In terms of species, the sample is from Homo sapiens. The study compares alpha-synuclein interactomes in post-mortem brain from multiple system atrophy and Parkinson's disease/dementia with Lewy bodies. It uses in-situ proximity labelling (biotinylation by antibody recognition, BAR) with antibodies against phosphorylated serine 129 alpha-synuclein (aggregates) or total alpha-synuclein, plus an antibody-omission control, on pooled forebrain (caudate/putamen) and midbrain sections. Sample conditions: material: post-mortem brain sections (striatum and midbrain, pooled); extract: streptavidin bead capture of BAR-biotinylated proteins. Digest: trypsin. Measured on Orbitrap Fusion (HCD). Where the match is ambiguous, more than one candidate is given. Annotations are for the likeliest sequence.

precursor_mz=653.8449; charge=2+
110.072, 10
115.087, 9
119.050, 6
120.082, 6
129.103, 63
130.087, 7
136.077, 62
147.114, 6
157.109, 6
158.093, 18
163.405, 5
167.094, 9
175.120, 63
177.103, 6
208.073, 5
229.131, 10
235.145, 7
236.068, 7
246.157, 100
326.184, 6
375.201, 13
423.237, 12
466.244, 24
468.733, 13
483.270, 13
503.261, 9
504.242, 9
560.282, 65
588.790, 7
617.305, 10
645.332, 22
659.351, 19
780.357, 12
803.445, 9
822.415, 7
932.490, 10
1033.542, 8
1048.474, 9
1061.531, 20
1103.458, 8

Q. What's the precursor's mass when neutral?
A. Applying (m/z − 1.00728) × 2 yields 1305.675 Da.

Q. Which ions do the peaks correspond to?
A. y(1) +R 175.120 | y(2) +A 246.157 | y(3) +E 375.201 | y(4) +E 504.242 | y(6) +FE 780.357 | y(7)²⁺ +R 468.733 | b(6) 803.445 | b(7) +E 932.490 | b(8) +E 1061.531 | y(1)-H2O 157.109 | y(1)-NH3 158.093 | y(2)-NH3 229.131 | y(8)-NH3 1048.474 | y(9)-NH3²⁺ 588.790 | a(8) 1033.542 | p-NH3²⁺ 645.332 | Imm-F 120.082

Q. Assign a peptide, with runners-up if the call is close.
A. LKERFEEEAR (confidence 99%)

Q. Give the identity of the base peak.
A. mz=246.157; ion=y(2); description=the last 2 residues (AR), charge 1+

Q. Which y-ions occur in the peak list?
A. y1, y2, y3, y4, y6 and y7.

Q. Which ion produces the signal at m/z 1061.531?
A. Ion: b(8). m/z: 1061.531. Corresponds to the first 8 residues (LKERFEEE), charge 1+.